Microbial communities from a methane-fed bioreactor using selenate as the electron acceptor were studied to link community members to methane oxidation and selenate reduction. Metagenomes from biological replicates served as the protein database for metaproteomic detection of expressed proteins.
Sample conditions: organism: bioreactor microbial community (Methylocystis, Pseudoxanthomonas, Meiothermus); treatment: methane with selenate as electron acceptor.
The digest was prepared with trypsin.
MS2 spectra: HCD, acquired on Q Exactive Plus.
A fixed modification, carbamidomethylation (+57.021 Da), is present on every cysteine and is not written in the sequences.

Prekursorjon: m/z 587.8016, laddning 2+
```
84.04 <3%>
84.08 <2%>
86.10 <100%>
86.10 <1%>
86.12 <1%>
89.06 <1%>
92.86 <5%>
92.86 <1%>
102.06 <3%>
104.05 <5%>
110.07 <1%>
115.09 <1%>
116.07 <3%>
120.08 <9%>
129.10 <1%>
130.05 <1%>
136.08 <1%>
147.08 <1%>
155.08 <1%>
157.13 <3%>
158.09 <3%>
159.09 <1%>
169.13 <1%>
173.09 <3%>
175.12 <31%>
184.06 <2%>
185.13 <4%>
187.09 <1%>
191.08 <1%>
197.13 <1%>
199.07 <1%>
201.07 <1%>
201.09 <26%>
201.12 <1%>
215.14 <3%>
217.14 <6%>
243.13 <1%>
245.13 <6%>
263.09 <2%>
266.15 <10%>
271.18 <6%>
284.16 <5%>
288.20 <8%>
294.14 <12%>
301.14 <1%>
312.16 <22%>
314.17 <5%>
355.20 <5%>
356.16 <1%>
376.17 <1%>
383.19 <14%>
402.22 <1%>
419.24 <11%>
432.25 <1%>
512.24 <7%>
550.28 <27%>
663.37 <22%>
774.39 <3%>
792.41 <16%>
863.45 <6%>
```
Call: (-17.03)-QSLAEIMMIR
Conf.: high, 99%
Mods: cyclisation to pyroglutamate on the N-terminus; Calculated mass: 1173.5886 Da; Mass error: +0.0 ppm; Measured neutral mass: 1173.589 Da
What each peak is: 175.12 = y1, 288.20 = y2, 419.24 = y3, 550.28 = y4, 663.37 = y5, 792.41 = y6, 863.45 = y7, 199.07 = b2, 312.16 = b3, 383.19 = b4, 512.24 = b5, 158.09 = y1-NH3, 271.18 = y2-NH3, 402.22 = y3-NH3, 774.39 = y6-H2O, 294.14 = b3-H2O, 84.04 = a1, 284.16 = a3, 355.20 = a4, 157.13 = LA-CO internal, 173.09 = AE-CO internal, 185.13 = LA internal, 201.09 = AE internal, 201.12 = SL internal, 215.14 = EI-CO internal, 217.14 = IM-CO internal, 243.13 = EI internal, 245.13 = IM internal, 263.09 = MM internal, 314.17 = LAE internal, 376.17 = IMM internal, 86.10 = Imm-L/I, 102.06 = Imm-E, 104.05 = Imm-M